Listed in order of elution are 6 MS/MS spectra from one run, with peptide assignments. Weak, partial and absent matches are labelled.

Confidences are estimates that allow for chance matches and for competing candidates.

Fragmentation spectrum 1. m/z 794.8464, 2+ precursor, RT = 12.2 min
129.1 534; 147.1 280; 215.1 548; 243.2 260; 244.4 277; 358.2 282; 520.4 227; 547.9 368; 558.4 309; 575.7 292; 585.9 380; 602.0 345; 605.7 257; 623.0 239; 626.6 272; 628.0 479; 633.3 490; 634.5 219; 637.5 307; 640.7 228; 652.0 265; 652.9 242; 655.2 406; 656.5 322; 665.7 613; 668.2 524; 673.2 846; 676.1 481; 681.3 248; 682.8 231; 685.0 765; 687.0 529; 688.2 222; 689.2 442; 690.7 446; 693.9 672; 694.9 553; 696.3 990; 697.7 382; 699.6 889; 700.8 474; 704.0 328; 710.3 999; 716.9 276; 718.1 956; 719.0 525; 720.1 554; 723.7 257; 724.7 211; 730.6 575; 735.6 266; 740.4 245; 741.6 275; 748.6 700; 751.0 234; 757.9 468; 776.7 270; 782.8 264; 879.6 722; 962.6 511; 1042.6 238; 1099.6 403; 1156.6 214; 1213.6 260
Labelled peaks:
mz,ion
147.1,y1
735.6,y9
879.6,y11
1042.6,y12
1099.6,y13
1156.6,y14
1213.6,y15
710.3,b9
129.1,y1-H2O
358.2,b5-H2O
Peptide: GGSSSGGGYGSGGGGSSSVK
Posterior probability: 90%

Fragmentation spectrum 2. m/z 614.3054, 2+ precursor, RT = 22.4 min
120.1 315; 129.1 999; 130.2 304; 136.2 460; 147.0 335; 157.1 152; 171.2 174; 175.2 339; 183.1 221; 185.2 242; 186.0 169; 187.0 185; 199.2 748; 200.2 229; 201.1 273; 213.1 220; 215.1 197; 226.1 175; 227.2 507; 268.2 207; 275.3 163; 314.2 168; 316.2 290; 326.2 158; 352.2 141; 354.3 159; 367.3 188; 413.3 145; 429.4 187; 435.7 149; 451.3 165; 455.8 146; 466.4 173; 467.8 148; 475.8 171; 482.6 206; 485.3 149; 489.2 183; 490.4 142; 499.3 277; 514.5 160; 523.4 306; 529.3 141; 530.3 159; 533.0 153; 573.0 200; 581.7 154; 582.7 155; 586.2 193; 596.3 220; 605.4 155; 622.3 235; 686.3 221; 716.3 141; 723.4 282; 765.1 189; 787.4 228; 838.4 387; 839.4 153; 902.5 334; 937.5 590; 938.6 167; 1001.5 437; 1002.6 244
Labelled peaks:
mz,ion
175.2,y1
466.4,y4
523.4,y5
686.3,y6
787.4,y7
902.5,y8
1001.5,y9
227.2,b2
326.2,b3
157.1,y1-H2O
199.2,a2
413.3,a4
605.4,prec-H2O²⁺
136.2,immonium Y
1002.6,y9 isotope
Peptide: IIVDTYGGM(ox)SR
Posterior probability: 99%

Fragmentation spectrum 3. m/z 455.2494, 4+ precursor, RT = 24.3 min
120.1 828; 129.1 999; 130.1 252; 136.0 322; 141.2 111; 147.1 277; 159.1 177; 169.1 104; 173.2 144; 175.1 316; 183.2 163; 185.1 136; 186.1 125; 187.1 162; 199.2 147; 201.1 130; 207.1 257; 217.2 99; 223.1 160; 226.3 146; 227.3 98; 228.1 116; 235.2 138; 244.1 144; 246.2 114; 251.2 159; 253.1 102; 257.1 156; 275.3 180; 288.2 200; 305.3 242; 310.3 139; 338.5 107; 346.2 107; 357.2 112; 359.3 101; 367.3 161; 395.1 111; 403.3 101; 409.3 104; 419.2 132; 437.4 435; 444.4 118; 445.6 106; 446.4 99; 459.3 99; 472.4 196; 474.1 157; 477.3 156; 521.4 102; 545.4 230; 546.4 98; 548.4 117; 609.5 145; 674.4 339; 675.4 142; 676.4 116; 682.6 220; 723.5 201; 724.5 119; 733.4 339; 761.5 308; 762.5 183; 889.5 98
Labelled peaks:
mz,ion
147.1,y1
275.3,y2
477.3,y4
548.4,y5
733.4,y8
889.5,y10
357.2,b3
129.1,y1-H2O
459.3,y4-H2O
201.1,a2
Peptide: IDKITLNMGVGGAASDKK
Posterior probability: 99%

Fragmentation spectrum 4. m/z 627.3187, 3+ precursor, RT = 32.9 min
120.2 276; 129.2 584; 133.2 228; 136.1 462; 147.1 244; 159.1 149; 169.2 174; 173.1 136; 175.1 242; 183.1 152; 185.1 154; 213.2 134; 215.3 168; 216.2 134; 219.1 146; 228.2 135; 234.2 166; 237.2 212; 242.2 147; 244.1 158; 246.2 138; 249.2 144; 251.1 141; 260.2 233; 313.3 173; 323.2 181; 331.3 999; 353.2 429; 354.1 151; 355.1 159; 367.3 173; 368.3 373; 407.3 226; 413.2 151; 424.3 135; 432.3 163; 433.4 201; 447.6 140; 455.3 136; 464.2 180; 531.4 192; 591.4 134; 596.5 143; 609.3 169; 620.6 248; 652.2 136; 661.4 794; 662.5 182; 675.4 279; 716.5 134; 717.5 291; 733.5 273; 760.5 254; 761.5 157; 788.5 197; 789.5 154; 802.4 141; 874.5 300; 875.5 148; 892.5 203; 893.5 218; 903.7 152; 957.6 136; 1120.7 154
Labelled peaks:
mz,ion
147.1,y1
234.2,y2
331.3,y3
661.4,y6
760.5,y7
874.5,y8
407.3,b3
733.5,b7
367.3,b7²⁺
893.5,b8
447.6,b8²⁺
1120.7,b10
129.2,y1-H2O
313.3,y3-H2O
251.1,a2
136.1,immonium Y
662.5,y6 isotope
761.5,y7 isotope
875.5,y8 isotope
Peptide: YDKLGGVC(cam)LNVGC(cam)IPSK
Posterior probability: 99%

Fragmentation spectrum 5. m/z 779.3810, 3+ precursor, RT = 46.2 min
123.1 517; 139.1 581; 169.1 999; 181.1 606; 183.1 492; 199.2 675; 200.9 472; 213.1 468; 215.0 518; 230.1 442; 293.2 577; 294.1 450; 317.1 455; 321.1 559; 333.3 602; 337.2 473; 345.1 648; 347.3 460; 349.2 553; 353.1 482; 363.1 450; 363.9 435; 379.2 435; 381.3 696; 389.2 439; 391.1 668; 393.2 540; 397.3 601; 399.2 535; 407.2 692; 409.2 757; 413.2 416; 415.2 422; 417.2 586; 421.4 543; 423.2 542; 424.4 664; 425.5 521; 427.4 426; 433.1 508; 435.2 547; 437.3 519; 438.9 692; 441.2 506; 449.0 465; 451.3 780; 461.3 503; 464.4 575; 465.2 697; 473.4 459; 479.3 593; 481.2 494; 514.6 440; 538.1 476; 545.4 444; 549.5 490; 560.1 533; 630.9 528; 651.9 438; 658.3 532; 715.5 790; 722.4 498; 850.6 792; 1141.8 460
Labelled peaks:
mz,ion
545.4,y4
658.3,y5
715.5,y6
722.4,b7
Peptide: M(ox)PSAVGYQPTLAEEMGLLQER
Posterior probability: 55%
Competing matches: MPSAVGYQPTLAEEM(ox)GLLQER (30%)

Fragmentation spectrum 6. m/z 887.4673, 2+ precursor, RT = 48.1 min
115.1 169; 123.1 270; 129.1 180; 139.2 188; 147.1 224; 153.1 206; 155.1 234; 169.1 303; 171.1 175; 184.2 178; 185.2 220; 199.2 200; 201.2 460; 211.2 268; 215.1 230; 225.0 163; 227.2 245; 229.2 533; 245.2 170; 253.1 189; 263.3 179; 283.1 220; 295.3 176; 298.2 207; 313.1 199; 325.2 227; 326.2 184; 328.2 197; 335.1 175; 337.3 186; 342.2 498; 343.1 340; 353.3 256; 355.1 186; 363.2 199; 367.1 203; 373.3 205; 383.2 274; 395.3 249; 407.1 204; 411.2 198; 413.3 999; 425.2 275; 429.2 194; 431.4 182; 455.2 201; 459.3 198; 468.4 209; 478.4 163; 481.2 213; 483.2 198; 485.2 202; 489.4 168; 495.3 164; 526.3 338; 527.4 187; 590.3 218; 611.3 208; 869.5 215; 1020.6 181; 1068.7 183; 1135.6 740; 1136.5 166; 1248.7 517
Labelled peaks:
mz,ion
147.1,y1
590.3,y5
1135.6,y10
1248.7,y11
229.2,b2
342.2,b3
413.3,b4
526.3,b5
129.1,y1-H2O
373.3,y3-NH3
211.2,b2-H2O
395.3,b4-H2O
201.2,a2
1136.5,y10 isotope
Peptide: DIIAILGMDELAEKDK
Posterior probability: 90%

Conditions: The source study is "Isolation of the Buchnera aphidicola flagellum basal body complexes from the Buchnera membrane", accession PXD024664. Taxon: Buchnera aphidicola str. APS (Acyrthosiphon pisum). Conditions of this sample: strain: APS (symbiont of Acyrthosiphon pisum); material: Buchnera cells isolated from pea aphids; host: Acyrthosiphon pisum line LSR1, 4th instar. Digestion: trypsin. The peptides were measured on Orbitrap Fusion. Fragment m/z values are accurate only to about 0.5.